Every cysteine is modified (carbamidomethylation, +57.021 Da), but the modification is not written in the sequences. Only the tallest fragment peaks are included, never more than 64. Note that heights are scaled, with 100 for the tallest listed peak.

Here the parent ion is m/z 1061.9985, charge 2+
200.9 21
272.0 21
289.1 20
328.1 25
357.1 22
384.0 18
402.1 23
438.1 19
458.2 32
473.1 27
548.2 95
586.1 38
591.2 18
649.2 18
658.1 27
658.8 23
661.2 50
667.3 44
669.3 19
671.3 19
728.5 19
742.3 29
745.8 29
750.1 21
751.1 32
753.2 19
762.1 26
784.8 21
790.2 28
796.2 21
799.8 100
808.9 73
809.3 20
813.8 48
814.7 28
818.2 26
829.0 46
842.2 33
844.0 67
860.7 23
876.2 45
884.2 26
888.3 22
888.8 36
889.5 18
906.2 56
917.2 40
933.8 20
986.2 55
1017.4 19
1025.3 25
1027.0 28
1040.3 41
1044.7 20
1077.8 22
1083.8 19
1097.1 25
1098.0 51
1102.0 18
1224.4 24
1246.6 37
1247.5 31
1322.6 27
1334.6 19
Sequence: ISNSWDSSTQEQVIGDTQK
Est. probability: 90%
Could also be: none
Modifications: none; Precursor error: +0.5 ppm; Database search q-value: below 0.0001; Protein: Lipopolysaccharide assembly protein A domain-containing protein (Tery_1507, Q115N1); Location: 140-158; Order not shown by the fragments: I1-S2, N3-S4, W5-S7, T9-Q10, Q12-V13, G15-K19
Fragment assignments:
200.9: b2
384.0: b4-H2O
402.1: b4
473.1: y4-H2O
548.2: y5
661.2: y6
667.3: y12²⁺
742.3: y7-H2O
790.2: b7
888.3: y8
1017.4: y9
1246.6: y11
1247.5: y11+i

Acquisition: Biological source: Trichodesmium erythraeum IMS101. Trichodesmium erythraeum IMS101 was grown under replete, iron-limited, phosphorus-limited and Fe/P co-limited conditions. Cell lines had been selected under 380 or 750 ppm CO2 for about 7 years. The study compares label-free proteomes across nutrient and CO2 treatments with three biological replicates each. Experimental condition: strain: IMS101. The digest was prepared with trypsin. Mass spectrometer: Orbitrap Fusion. MS2 resolution: low (0.5 m/z tolerance).